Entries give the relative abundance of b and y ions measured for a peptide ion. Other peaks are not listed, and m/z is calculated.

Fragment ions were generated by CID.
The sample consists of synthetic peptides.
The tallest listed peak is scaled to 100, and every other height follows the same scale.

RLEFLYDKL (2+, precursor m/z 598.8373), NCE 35
260.197,16 <y2>
270.192,2 <b2>
375.224,8 <y3>
399.235,11 <b3>
520.787,2 <y8^2>
533.290,7 <b8^2>
538.287,9 <y4>
546.303,12 <b4>
651.371,2 <y5>
659.388,55 <b5>
798.440,5 <y6>
822.451,69 <b6>
937.478,100 <b7>
1040.566,1 <y8>
1065.573,10 <b8>

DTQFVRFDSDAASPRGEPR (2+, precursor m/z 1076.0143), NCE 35
458.236,4 <y4>
711.390,3 <y6>
747.378,2 <b6>
780.879,2 <y14^2>
798.422,2 <y7>
869.459,1 <y8>
875.911,2 <b16^2>
894.447,6 <b7>
940.496,66 <y9>
967.977,2 <y17^2>
988.958,24 <b18^2>
1009.474,100 <b8>
1018.501,66 <y18^2>
1055.523,4 <y10>
1096.506,7 <b9>
1142.555,30 <y11>
1211.533,44 <b10>
1257.582,2 <y12>
1353.607,2 <b12>
1404.650,2 <y13>
1440.639,2 <b13>
1693.793,1 <b15>
1879.857,7 <b17>

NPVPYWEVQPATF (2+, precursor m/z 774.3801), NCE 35
267.134,6 <y2>
311.171,6 <b3>
435.224,45 <y4>
563.282,13 <y5>
571.287,9 <b5>
662.351,4 <y6>
757.367,17 <b6>
791.393,8 <y7>
886.409,4 <b7>
977.473,12 <y8>
985.478,17 <b8>
1113.536,100 <b9>
1237.589,8 <y10>
1281.626,9 <b11>

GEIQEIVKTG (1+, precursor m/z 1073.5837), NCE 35
404.250,3 <y4>
428.214,3 <b4>
517.334,4 <y5>
557.257,10 <b5>
646.377,3 <y6>
670.341,30 <b6>
769.409,54 <b7>
774.436,2 <y7>
887.520,13 <y8>
897.504,6 <b8>
998.552,100 <b9>

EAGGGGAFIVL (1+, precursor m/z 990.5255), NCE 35
429.173,2 <b6>
491.323,1 <y4>
500.210,10 <b7>
619.381,1 <y6>
647.278,20 <b8>
733.424,2 <y8>
760.362,61 <b9>
790.446,6 <y9>
859.431,100 <b10>

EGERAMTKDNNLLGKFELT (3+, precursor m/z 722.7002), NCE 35
233.150,4 <y2>
362.192,1 <y3>
452.221,4 <b8^2>
460.776,4 <y8^2>
472.215,10 <b4>
509.261,18 <y4>
543.252,9 <b5>
566.756,18 <b10^2>
623.778,19 <b11^2>
632.333,7 <y11^2>
637.356,12 <y5>
674.293,87 <b6>
680.320,44 <b12^2>
694.377,68 <y6>
696.380,32 <y12^2>
736.862,37 <b13^2>
746.904,6 <y13^2>
765.372,28 <b14^2>
775.340,35 <b7>
807.461,71 <y7>
812.424,4 <y14^2>
829.420,62 <b15^2>
847.943,6 <y15^2>
902.954,16 <b16^2>
903.435,40 <b8>
920.545,19 <y8>
925.993,7 <y16^2>
967.475,100 <b17^2>
990.515,3 <y17^2>
1018.462,15 <b9>
1019.025,7 <y18^2>
1024.017,82 <b18^2>
1034.588,7 <y9>
1132.505,3 <b10>
1148.631,7 <y10>
1263.658,4 <y11>

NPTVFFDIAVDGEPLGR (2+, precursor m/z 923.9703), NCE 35
313.151,2 <b3>
412.219,7 <b4>
442.277,85 <y4>
559.287,9 <b5>
571.320,13 <y5>
628.341,61 <y6>
706.356,12 <b6>
718.364,2 <y13^2>
743.368,98 <y7>
818.422,2 <y15^2>
821.383,20 <b7>
842.437,75 <y8>
866.949,16 <y16^2>
913.474,45 <y9>
934.467,16 <b8>
1005.504,38 <b9>
1026.558,31 <y10>
1104.572,45 <b10>
1141.585,48 <y11>
1219.599,24 <b11>
1276.621,8 <b12>
1288.653,47 <y12>
1405.663,54 <b13>
1435.722,100 <y13>
1534.790,17 <y14>
1615.800,7 <b15>
1635.838,3 <y15>
1672.822,2 <b16>

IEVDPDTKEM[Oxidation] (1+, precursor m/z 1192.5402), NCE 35
423.191,4 <y3>
524.238,23 <y4>
639.265,1 <y5>
669.309,2 <b6>
736.318,100 <y6>
770.357,10 <b7>
851.345,11 <y7>
898.452,13 <b8>
950.414,11 <y8>
1027.494,35 <b9>
1079.456,1 <y9>

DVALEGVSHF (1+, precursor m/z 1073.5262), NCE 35
303.145,4 <y2>
390.177,36 <y3>
399.224,5 <b4>
489.246,9 <y4>
528.266,14 <b5>
546.267,54 <y5>
585.288,23 <b6>
675.310,26 <y6>
684.356,41 <b7>
771.388,26 <b8>
788.394,42 <y7>
859.431,37 <y8>
908.447,100 <b9>
958.499,58 <y9>

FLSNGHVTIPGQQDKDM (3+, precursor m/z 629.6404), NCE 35
261.160,5 <b2>
265.085,2 <y2>
393.180,1 <y3>
411.177,1 <y7^2>
428.719,2 <b8^2>
459.703,82 <y8^2>
462.235,3 <b4>
485.261,9 <b9^2>
508.207,4 <y4>
516.245,4 <y9^2>
533.788,2 <b10^2>
562.298,2 <b11^2>
616.303,3 <y11^2>
636.266,2 <y5>
656.315,3 <b6>
684.832,7 <y12^2>
690.357,3 <b13^2>
713.343,4 <y13^2>
747.870,2 <b14^2>
755.383,2 <b7>
764.324,4 <y6>
770.365,5 <y14^2>
811.918,4 <b15^2>
813.881,100 <y15^2>
821.346,12 <y7>
856.431,5 <b8>
869.431,24 <b16^2>
870.423,13 <y16^2>
918.399,21 <y8>
969.515,28 <b9>